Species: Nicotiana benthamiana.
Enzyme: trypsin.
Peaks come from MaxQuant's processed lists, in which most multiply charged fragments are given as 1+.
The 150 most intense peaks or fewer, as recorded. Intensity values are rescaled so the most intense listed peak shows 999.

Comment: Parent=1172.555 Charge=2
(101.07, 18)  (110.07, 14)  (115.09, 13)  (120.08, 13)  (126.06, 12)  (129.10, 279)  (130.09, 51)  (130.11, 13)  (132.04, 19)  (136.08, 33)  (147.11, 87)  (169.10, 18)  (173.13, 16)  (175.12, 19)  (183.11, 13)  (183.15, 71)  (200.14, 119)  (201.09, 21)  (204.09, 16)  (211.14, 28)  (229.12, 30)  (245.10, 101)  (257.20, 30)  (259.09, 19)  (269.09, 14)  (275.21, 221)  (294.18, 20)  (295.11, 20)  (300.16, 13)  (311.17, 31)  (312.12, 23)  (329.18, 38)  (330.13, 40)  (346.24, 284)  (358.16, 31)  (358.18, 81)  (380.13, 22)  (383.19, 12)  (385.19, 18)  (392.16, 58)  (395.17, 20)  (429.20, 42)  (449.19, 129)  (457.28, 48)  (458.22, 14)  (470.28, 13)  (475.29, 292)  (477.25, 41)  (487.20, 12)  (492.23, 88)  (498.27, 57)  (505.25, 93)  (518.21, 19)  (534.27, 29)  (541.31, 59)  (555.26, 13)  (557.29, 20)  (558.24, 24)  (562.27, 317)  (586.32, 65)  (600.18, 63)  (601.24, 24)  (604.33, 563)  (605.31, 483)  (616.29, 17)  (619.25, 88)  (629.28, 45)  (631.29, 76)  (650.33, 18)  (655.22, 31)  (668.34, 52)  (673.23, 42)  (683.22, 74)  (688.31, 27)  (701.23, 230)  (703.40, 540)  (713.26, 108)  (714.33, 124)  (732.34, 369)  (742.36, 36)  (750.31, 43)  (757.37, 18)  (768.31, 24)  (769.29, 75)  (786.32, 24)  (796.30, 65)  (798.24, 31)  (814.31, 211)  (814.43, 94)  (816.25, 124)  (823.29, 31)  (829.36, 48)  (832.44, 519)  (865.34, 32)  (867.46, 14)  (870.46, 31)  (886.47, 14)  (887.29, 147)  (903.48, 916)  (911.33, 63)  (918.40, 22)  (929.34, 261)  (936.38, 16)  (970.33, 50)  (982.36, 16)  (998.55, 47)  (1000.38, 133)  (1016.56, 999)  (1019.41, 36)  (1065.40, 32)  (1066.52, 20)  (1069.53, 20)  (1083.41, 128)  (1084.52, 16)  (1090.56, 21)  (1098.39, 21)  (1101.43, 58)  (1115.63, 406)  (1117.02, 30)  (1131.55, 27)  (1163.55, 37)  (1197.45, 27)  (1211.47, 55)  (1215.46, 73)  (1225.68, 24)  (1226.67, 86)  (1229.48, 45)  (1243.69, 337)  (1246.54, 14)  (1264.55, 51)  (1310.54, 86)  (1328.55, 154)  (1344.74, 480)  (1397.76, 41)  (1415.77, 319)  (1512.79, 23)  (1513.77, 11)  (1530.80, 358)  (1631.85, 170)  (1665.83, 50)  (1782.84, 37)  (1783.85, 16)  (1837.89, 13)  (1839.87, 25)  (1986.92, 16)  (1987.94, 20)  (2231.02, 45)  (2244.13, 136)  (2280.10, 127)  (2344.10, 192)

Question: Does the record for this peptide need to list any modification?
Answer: Yes, namely oxidation on M3 and trioxidation on C6.

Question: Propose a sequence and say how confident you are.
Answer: LPM[+15.9949]FGC[+47.9847]TDATQVLAEVEEAKK - highly likely

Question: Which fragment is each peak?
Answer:
ion	m/z
y1	147.11
y2	275.21
y3	346.24
y4	475.29
y5	604.33
y6	703.40
y7	832.44
y8	903.48
y9	1016.56
y10	1115.63
y11	1243.69
y12	1344.74
y13	1415.77
y14	1530.80
y15	1631.85
y16	1782.84
y17	1839.87
y18	1986.92
y20	2231.02
b2	211.14
b3	358.18
b4	505.25
b5	562.27
b6	713.26
b7	814.31
b8	929.34
b9	1000.38
b10	1101.43
b11	1229.48
b12	1328.55
y1-H2O	129.10
y1-NH3	130.09
y2-H2O	257.20
y4-H2O	457.28
y5-H2O	586.32
y7-H2O	814.43
y9-H2O	998.55
y11-H2O	1225.68
y11-NH3	1226.67
y13-H2O	1397.76
y14-H2O	1512.79
y14-NH3	1513.77
b3-CH4SO	294.18
b5-CH4SO	498.27
b7-CH4SO	750.31
b7-H2O	796.30
b8-CH4SO	865.34
b8-H2O	911.33
b9-CH4SO	936.38
b9-H2O	982.36
b10-H2O	1083.41
b11-H2O	1211.47
b12-CH4SO	1264.55
b12-H2O	1310.54
a2	183.15
a4	477.25
a5	534.27
a7	786.32
precursor-H2O^2	1163.55
precursor	2344.10
AK internal	200.14
AE internal	201.09
EV internal	229.12
PM[+15.9949] internal	245.10
EE internal	259.09
M[+15.9949]F internal	295.11
AEV internal	300.16
TQV-H2O internal	311.17
EEA-H2O internal	312.12
TQV internal	329.18
EEA internal	330.13
EVE internal	358.16
PM[+15.9949]F internal	392.16
AEVE internal	429.20
PM[+15.9949]FG internal	449.19
EEAK internal	458.22
EVEE internal	487.20
PM[+15.9949]FGC[+47.9847] internal	600.18
PM[+15.9949]FGC[+47.9847]T internal	701.23
imm(Q)	101.07
imm(F)	120.08
y1-H2O isotope	130.11
y16 isotope	1783.85
y18 isotope	1987.94